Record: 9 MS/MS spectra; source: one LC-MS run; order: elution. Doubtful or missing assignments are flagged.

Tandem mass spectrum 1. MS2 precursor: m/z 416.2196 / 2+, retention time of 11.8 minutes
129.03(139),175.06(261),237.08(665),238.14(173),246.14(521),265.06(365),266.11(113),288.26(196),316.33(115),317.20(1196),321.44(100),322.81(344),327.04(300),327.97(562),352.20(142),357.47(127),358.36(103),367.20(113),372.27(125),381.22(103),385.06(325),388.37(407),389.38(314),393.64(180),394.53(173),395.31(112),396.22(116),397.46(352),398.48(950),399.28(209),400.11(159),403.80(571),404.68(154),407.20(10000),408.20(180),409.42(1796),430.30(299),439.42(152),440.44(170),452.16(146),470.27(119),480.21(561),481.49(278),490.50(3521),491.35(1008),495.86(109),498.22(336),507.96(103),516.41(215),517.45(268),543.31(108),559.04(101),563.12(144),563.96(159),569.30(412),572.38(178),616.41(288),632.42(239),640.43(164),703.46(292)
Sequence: QADSLAAR
Confidence in the match: probable, 95%
Next best: nothing close
Residues whose order the peaks leave open: none
Matched peaks:
m/z 175.06: y1
m/z 246.14: y2
m/z 317.20: y3
m/z 385.06: b4-17
m/z 407.20: p-18^2+
m/z 430.30: y4
m/z 498.22: b5-17
m/z 517.45: y5
m/z 569.30: b6-17
m/z 632.42: y6
m/z 703.46: y7

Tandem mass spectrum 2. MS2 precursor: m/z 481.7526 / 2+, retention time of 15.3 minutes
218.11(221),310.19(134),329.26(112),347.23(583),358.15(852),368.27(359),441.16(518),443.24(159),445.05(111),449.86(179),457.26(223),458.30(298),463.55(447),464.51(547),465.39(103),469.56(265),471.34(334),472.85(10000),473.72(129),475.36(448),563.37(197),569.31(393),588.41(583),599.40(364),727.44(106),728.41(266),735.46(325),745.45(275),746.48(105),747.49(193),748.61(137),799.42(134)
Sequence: QVM(+15.99)LQEAK
Confidence in the match: probable, 95%
Next best: nothing close
Residues whose order the peaks leave open: Q1-V2, M3-L4, Q5-E6, A7-K8
Matched peaks:
m/z 218.11: y2
m/z 358.15: b3-17
m/z 368.27: y6^2+
m/z 457.26: y4-18
m/z 458.30: y4-17
m/z 471.34: b4-17
m/z 472.85: p-18^2+
m/z 475.36: y4
m/z 599.40: b5-17
m/z 727.44: b6-18
m/z 728.41: b6-17
m/z 735.46: y6
m/z 745.45: b6
m/z 746.48: b6 M+1

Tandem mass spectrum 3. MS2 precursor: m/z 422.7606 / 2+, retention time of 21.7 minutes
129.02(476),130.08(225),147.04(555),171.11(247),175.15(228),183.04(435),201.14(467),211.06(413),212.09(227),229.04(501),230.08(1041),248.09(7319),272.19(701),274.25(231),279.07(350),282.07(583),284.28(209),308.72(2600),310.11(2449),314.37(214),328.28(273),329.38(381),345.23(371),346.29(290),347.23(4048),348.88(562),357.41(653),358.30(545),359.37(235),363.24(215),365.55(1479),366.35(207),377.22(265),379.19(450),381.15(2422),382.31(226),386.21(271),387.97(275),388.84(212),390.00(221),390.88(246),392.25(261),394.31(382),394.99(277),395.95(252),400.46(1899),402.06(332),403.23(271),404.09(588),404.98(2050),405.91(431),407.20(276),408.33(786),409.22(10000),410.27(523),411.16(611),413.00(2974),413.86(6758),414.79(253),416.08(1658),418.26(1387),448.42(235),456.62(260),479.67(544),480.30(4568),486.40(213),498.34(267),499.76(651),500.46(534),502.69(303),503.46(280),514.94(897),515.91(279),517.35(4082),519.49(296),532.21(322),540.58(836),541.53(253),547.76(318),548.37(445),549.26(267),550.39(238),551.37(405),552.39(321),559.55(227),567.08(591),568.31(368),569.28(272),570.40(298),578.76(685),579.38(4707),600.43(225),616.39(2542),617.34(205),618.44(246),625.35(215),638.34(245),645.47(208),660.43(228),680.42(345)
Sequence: EVVVAVTK
Confidence in the match: secure, 99%
Next best: nothing close
Residues whose order the peaks leave open: E1-V2
Matched peaks:
m/z 147.04: y1
m/z 201.14: a2
m/z 211.06: b2-18
m/z 229.04: b2
m/z 230.08: y2-18
m/z 248.09: y2
m/z 308.72: y6^2+
m/z 310.11: b3-18
m/z 347.23: y3
m/z 409.22: b4-18
m/z 410.27: b4-18 M+1
m/z 413.86: p-18^2+
m/z 418.26: y4
m/z 480.30: b5-18
m/z 498.34: b5
m/z 517.35: y5
m/z 579.38: b6-18
m/z 616.39: y6
m/z 617.34: y6 M+1
m/z 680.42: b7-18

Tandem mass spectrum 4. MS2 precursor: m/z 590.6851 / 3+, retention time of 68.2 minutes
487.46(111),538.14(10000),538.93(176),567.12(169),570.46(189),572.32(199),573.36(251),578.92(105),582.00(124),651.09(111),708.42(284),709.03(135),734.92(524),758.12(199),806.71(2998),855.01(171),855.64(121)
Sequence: ASPVDLTLPEKFVILK
Confidence in the match: probable, 90%
Next best: nothing close
Residues whose order the peaks leave open: A1-S2, P3-V4, D5-K16
Matched peaks:
m/z 538.14: y14^3+
m/z 708.42: y12^2+
m/z 806.71: y14^2+

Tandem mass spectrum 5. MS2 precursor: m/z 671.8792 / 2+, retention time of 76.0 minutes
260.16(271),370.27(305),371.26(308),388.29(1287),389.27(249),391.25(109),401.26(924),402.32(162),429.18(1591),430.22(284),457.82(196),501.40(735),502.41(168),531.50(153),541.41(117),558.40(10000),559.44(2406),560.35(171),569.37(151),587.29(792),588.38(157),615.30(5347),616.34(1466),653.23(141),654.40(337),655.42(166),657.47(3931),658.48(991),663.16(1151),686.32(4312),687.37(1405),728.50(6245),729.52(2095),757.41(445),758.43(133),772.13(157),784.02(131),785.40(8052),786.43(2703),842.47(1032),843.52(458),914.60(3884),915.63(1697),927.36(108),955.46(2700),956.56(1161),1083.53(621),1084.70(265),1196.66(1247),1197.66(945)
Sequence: LLTDDGLNIAGIK
Confidence in the match: uncertain, 60%
Next best: other (uncertain, 40%)
Matched peaks:
m/z 260.16: y2
m/z 370.27: y4-18
m/z 371.26: y4-17
m/z 388.29: y4
m/z 389.27: y4 M+1
m/z 501.40: y5
m/z 502.41: y5 M+1
m/z 558.40: b5
m/z 559.44: b5 M+1
m/z 587.29: a6
m/z 615.30: b6 or y6
m/z 663.16: p-18^2+
m/z 728.50: y7
m/z 729.52: y7 M+1
m/z 785.40: y8
m/z 786.43: y8 M+1
m/z 842.47: b8
m/z 843.52: b8 M+1
m/z 955.46: b9
m/z 956.56: b9 M+1
m/z 1083.53: b11
m/z 1084.70: b11 M+1
m/z 1196.66: b12
m/z 1197.66: b12 M+1

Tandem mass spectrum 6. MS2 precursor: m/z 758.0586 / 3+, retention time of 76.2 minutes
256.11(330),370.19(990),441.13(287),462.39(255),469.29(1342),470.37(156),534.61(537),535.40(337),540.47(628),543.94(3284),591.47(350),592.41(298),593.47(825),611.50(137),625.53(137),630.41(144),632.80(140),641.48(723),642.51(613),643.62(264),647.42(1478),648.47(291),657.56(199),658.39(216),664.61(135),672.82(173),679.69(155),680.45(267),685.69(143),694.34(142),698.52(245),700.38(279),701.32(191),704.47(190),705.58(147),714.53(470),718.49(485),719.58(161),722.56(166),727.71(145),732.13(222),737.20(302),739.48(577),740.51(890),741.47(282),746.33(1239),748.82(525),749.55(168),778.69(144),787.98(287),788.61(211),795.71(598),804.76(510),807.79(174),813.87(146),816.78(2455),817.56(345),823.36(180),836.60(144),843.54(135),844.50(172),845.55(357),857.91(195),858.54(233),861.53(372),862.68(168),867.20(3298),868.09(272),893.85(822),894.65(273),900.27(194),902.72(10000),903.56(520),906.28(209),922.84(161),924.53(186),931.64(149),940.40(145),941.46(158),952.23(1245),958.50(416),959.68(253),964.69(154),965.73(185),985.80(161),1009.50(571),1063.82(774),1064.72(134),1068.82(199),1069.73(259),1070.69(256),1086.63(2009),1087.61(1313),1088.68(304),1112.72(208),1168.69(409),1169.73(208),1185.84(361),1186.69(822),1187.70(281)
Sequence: no reliable match

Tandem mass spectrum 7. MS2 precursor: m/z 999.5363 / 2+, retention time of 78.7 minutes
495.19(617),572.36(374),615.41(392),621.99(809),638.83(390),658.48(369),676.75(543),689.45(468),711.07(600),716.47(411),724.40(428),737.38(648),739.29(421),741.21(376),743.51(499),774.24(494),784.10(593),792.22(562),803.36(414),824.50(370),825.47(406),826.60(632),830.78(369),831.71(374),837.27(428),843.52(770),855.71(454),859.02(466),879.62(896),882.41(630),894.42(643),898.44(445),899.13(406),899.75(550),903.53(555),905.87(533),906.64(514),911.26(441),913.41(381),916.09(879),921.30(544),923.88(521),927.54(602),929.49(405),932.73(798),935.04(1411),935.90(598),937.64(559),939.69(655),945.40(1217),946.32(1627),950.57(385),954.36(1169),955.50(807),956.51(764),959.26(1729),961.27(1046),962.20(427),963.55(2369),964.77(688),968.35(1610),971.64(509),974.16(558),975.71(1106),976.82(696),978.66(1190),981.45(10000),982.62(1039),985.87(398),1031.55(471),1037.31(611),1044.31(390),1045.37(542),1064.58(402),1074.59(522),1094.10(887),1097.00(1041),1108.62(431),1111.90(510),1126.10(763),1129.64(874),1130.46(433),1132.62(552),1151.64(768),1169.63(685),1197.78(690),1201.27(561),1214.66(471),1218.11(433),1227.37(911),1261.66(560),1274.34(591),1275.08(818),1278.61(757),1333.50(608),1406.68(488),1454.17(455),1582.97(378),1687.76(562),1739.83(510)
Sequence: not identified

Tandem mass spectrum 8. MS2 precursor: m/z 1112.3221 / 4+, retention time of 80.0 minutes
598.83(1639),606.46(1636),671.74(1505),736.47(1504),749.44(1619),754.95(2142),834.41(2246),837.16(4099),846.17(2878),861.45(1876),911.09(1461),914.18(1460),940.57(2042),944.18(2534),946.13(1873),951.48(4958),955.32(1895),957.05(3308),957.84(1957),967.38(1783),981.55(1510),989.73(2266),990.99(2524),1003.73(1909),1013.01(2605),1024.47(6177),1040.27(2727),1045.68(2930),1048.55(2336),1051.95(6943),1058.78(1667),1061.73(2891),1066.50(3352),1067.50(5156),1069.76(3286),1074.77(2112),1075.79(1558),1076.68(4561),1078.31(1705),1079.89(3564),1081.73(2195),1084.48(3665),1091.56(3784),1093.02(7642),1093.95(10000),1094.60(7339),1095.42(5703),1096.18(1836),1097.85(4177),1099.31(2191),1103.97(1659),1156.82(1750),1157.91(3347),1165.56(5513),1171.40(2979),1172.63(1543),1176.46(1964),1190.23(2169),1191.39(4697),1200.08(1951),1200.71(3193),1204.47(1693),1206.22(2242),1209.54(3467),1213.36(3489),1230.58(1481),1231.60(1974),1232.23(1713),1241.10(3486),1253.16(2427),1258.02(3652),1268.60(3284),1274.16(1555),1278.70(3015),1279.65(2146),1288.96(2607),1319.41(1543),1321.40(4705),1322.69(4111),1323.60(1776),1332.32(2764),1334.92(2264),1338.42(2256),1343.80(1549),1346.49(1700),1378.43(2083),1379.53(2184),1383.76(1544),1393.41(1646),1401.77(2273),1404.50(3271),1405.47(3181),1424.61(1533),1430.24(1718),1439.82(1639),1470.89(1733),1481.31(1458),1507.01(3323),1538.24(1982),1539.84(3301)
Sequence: unidentified

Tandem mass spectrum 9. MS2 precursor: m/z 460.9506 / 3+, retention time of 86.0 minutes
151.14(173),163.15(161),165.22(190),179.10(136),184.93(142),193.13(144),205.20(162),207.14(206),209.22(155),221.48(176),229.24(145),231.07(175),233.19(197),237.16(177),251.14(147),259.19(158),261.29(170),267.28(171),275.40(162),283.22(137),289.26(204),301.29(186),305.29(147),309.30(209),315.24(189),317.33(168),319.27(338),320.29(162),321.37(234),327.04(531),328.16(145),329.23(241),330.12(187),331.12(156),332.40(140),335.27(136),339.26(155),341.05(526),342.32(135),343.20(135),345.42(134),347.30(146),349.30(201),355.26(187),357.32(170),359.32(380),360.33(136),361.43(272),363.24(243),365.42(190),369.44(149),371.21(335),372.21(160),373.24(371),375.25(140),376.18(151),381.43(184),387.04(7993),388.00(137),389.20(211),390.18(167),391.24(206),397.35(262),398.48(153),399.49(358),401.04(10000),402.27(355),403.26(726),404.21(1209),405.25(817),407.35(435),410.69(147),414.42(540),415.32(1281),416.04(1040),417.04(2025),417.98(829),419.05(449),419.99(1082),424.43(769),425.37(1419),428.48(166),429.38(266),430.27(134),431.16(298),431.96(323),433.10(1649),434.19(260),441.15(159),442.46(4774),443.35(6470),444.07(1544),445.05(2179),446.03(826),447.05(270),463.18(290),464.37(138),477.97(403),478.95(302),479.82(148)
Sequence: none found

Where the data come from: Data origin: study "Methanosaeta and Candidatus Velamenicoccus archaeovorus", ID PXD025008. Differential ultracentrifugation (10 000 S and 100 S), protein extraction, SDS-PAGE with 10 slices per lane, in-gel trypsin digestion, C18 ZipTip cleanup, Easy-nLC II nano-HPLC with LTQ Orbitrap Velos MS/MS. The proteins were cleaved with trypsin. Peptides were fragmented with CID and the spectra were recorded on LTQ Orbitrap Velos. Fragment masses are of low resolution, good to about 0.5 m/z.